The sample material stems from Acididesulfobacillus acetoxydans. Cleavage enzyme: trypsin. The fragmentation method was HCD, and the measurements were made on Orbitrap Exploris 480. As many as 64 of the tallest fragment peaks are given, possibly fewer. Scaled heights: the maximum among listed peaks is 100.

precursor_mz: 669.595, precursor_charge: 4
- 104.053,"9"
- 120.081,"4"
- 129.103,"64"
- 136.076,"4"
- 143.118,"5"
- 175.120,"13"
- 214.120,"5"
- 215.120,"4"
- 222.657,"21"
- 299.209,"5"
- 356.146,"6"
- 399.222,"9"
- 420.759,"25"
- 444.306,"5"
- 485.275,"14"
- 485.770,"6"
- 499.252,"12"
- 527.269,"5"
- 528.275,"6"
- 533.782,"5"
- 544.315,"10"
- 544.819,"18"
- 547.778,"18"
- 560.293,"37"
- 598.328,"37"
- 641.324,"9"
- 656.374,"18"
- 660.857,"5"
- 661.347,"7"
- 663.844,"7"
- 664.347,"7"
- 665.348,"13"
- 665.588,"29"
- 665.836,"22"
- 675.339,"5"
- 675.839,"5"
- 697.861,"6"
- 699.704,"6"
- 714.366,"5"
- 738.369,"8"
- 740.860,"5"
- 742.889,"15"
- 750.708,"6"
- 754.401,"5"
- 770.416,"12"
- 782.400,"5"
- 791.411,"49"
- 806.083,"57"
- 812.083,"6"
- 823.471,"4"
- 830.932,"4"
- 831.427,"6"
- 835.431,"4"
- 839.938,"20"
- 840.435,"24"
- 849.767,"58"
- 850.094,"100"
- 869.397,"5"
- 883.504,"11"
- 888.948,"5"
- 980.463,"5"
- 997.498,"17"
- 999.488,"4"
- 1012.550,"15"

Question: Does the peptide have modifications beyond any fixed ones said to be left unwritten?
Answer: No, there is none to report.

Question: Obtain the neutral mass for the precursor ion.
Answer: 2674.351 Da, found by subtracting 1.00728 from the m/z and multiplying the difference by 4.

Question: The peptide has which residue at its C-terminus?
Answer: R (arginine).

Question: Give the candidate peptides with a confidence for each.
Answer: KMGFDRVYPPGTMPEEPIADLRR (99%)

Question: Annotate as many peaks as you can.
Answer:
104.053: immonium M
120.081: immonium F
136.076: immonium Y
175.120: y1
222.657: y3(2+)
356.146: internal PEE
399.222: y10(3+)
420.759: y7(2+)
444.306: y3
485.275: y8(2+)
499.252: b8(2+)
547.778: b9(2+)
560.293: y15(3+)
598.328: y10(2+)
663.844: y11(2+)
664.347: y11(2+) isotope
675.339: b12(2+)
675.839: b12(2+) isotope
699.704: y18(3+)
714.366: y12(2+)
740.860: b13(2+)
742.889: y13(2+)
782.400: y14-H2O(2+)
791.411: y14(2+)
806.083: y21(3+)
830.932: y15-H2O(2+)
831.427: y15-NH3(2+)
839.938: y15(2+)
840.435: y15(2+) isotope
849.767: y22(3+)
850.094: y22(3+) isotope
980.463: b8-NH3
997.498: b8
Likely co-fragmented peptide: GVGIELNPVVADR (2+), giving b3 214.120, y6 656.374, y7 770.416, y8 883.504, y9 1012.550